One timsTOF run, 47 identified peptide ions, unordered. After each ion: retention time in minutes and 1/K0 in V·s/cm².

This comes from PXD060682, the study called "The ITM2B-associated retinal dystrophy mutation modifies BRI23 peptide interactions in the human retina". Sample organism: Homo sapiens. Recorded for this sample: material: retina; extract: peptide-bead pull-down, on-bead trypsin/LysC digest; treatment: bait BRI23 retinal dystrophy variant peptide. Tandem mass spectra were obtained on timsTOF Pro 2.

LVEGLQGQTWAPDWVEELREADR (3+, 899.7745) RT 40.9 min; 1/K0 = 0.969
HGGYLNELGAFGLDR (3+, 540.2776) RT 34.6 min; 1/K0 = 0.866
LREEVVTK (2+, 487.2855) RT 7.5 min; 1/K0 = 0.834
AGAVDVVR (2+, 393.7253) RT 10.5 min; 1/K0 = 0.766
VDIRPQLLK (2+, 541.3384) RT 22.2 min; 1/K0 = 0.956
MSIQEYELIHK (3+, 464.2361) RT 25.2 min; 1/K0 = 0.753
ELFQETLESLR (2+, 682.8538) RT 35.9 min; 1/K0 = 0.981
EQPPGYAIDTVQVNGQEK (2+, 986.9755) RT 22.8 min; 1/K0 = 1.160
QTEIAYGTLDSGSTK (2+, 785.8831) RT 19.0 min; 1/K0 = 1.056
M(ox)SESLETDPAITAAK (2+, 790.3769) RT 20.9 min; 1/K0 = 1.052
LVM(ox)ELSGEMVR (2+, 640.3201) RT 30.6 min; 1/K0 = 0.941
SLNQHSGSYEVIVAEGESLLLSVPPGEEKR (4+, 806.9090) RT 42.1 min; 1/K0 = 1.027
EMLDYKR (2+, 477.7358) RT 10.9 min; 1/K0 = 0.829
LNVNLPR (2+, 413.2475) RT 20.7 min; 1/K0 = 0.764
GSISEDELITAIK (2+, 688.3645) RT 33.1 min; 1/K0 = 0.985
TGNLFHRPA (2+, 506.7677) RT 12.5 min; 1/K0 = 0.858
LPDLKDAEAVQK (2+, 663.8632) RT 19.1 min; 1/K0 = 0.985
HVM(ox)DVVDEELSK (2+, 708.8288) RT 17.1 min; 1/K0 = 0.978
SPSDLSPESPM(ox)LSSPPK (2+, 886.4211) RT 24.9 min; 1/K0 = 1.096
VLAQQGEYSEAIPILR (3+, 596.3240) RT 34.5 min; 1/K0 = 0.910
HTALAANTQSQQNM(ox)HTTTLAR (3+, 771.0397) RT 8.9 min; 1/K0 = 0.978
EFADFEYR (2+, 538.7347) RT 25.1 min; 1/K0 = 0.873
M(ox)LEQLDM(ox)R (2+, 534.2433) RT 22.5 min; 1/K0 = 0.861
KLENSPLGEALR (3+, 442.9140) RT 20.7 min; 1/K0 = 0.775
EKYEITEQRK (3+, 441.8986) RT 7.5 min; 1/K0 = 0.752
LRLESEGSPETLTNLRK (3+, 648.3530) RT 21.1 min; 1/K0 = 0.953
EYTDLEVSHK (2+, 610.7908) RT 12.2 min; 1/K0 = 0.933
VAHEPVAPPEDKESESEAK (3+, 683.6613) RT 8.7 min; 1/K0 = 0.875
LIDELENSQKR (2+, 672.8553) RT 14.3 min; 1/K0 = 1.005
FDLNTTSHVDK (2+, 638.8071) RT 14.9 min; 1/K0 = 0.957
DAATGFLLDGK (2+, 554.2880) RT 29.8 min; 1/K0 = 0.887
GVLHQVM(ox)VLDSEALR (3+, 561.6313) RT 33.5 min; 1/K0 = 0.852
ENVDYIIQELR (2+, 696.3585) RT 36.8 min; 1/K0 = 0.984
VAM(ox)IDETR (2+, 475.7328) RT 13.0 min; 1/K0 = 0.822
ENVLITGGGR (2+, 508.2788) RT 15.2 min; 1/K0 = 0.825
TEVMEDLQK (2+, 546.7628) RT 15.6 min; 1/K0 = 0.875
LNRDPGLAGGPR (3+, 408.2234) RT 10.0 min; 1/K0 = 0.761
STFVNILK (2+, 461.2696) RT 29.3 min; 1/K0 = 0.790
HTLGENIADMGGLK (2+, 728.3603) RT 25.5 min; 1/K0 = 1.015
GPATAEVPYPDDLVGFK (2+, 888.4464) RT 35.0 min; 1/K0 = 1.123
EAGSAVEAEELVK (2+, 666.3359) RT 21.2 min; 1/K0 = 0.972
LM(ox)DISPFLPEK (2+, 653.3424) RT 37.5 min; 1/K0 = 0.950
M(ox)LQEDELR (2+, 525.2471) RT 15.3 min; 1/K0 = 0.862
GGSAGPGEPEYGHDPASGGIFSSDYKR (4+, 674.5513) RT 21.5 min; 1/K0 = 0.965
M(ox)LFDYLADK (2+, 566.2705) RT 35.3 min; 1/K0 = 0.895
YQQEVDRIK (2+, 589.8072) RT 9.0 min; 1/K0 = 0.904
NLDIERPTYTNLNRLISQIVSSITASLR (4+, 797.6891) RT 42.5 min; 1/K0 = 1.039